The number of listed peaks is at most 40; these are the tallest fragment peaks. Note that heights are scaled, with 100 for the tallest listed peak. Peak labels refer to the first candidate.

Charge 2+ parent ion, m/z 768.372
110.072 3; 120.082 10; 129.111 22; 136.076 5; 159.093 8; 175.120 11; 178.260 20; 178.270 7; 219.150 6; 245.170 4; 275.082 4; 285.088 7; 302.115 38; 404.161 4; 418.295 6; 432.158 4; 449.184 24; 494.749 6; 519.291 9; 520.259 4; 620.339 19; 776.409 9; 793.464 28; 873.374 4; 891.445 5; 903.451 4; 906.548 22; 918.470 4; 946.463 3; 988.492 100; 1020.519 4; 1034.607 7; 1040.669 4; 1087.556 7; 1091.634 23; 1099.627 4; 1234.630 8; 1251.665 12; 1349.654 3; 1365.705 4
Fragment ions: 175.12 [y1+], 776.41 [y6+], 891.45 [y7+], 988.49 [y8+], 494.75 [y8++], 1087.56 [y9+], 1234.63 [y10+], 1349.65 [y11+], 302.12 [b2+], 449.18 [b3+], 120.08 [imm. F], 159.09 [imm. W]
Best hit: WDFVPDC(cam)VQLTR
How sure: 99%
Monoisotopic mass: 1534.7238 Da
Bonds covered: 7 of 11
Protein: UPF0260 protein RHE_CH01262 (RHE_CH01262, Q2KAR9)
Position in protein: 67-78
Order taken from the database: C7-T11

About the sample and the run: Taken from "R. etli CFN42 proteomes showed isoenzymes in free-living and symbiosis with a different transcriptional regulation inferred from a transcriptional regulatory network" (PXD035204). The analysed material came from Rhizobium etli CFN 42. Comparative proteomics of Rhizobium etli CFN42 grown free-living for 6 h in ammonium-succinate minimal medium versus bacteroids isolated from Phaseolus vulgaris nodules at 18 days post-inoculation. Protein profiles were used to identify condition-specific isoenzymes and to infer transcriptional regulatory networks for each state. Conditions of this sample: strain: CFN42; material: bacteroids from root nodules; setting: symbiosis with Phaseolus vulgaris; time: 18 days post-inoculation. Proteins were proteolysed with trypsin. MS/MS on LTQ, fragmentation by HCD.